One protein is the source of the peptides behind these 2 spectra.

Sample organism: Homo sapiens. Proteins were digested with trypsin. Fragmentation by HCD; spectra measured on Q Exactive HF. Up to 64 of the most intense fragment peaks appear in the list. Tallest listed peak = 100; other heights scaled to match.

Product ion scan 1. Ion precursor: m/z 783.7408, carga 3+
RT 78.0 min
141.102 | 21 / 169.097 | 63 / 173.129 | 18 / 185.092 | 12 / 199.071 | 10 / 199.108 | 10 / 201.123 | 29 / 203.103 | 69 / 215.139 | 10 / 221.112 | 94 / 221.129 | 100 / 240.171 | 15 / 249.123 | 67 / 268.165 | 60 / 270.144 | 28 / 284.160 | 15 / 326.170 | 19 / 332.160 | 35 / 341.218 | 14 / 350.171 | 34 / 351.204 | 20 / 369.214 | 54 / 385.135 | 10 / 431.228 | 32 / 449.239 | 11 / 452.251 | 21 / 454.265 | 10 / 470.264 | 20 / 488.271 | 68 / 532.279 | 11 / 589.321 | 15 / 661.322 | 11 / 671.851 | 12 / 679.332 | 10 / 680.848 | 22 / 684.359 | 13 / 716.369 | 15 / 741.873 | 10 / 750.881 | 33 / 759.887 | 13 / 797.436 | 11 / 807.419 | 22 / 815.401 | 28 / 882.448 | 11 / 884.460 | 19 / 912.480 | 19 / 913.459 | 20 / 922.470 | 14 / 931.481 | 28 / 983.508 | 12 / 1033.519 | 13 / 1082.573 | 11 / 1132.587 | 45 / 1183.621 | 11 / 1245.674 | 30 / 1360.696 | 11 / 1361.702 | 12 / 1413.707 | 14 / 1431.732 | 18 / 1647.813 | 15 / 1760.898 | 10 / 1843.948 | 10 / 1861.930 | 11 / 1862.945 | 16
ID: TFTVTEKPEVIDASELTPAVTT
How sure: very high, 99%
Peak identities:
141.102	PA-CO internal
169.097	PA internal
173.129	TV-CO internal
199.108	TP internal
201.123	TV internal
203.103	y(2)-H2O
215.139	LT internal
221.112	y(2)
221.129	a(2)
249.123	b(2)
268.165	PAV internal
270.144	TPA internal
326.170	PEV internal
332.160	b(3)-H2O
350.171	b(3)
369.214	TPAV internal
431.228	b(4)-H2O
449.239	b(4)
454.265	KPEV internal
470.264	y(5)-H2O
488.271	y(5)
532.279	b(5)-H2O
589.321	y(6)
661.322	b(6)-H2O
671.851	b(12)-H2O^2
679.332	b(6)
680.848	b(12)^2
716.369	b(13)^2
750.881	b(14)-H2O^2
759.887	b(14)^2
807.419	b(7)
815.401	b(15)-H2O^2
922.470	b(17)-H2O^2
931.481	b(17)^2
1033.519	b(9)
1132.587	b(10)
1245.674	b(11)
1360.696	b(12)
1361.702	b(12) iso1
1413.707	b(13)-H2O
1431.732	b(13)
1647.813	b(15)
1760.898	b(16)
1843.948	b(17)-H2O
1861.930	b(17)
1862.945	b(17) iso1

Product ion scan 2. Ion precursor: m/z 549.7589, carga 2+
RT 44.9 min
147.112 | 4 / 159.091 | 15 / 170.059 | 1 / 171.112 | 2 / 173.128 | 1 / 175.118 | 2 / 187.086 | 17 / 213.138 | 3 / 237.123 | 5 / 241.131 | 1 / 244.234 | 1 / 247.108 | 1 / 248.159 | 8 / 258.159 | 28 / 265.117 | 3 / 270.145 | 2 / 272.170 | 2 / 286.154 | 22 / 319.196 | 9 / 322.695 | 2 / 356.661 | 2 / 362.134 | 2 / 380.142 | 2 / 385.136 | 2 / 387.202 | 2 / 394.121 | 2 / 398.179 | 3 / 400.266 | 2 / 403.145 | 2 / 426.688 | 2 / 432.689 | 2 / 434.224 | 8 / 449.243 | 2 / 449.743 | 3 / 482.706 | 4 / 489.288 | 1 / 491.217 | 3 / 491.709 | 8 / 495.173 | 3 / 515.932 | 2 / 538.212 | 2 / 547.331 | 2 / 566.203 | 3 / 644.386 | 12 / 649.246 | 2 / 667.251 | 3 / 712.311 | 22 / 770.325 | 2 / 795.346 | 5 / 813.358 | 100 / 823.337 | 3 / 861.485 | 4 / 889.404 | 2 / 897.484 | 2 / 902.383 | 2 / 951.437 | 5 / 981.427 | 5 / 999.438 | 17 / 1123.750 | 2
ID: VWTYDDATK
How sure: very high, 99%
Peak identities:
147.112	y(1)
159.091	imm. W
237.123	TY-CO internal
247.108	TY-H2O internal
248.159	y(2)
258.159	a(2)
265.117	TY internal
286.154	b(2)
319.196	y(3)
356.661	y(6)^2
362.134	TYD-H2O internal
380.142	TYD internal
387.202	b(3)
394.121	YDD internal
398.179	y(7)-H2O^2
403.145	DDAT internal
434.224	y(4)
491.217	y(8)-H2O^2
491.709	y(8)-NH3^2
495.173	TYDD internal
712.311	y(6)
795.346	y(7)-H2O
813.358	y(7)
981.427	y(8)-H2O
999.438	y(8)

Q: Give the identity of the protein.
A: Immunoglobulin G-binding protein G (spg, P06654, Streptococcus sp.).

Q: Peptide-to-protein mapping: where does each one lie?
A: TFTVTEKPEVIDASELTPAVTT (277-298), VWTYDDATK (338-346).

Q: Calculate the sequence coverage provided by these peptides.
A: Of 448 residues, they cover 31 (7%).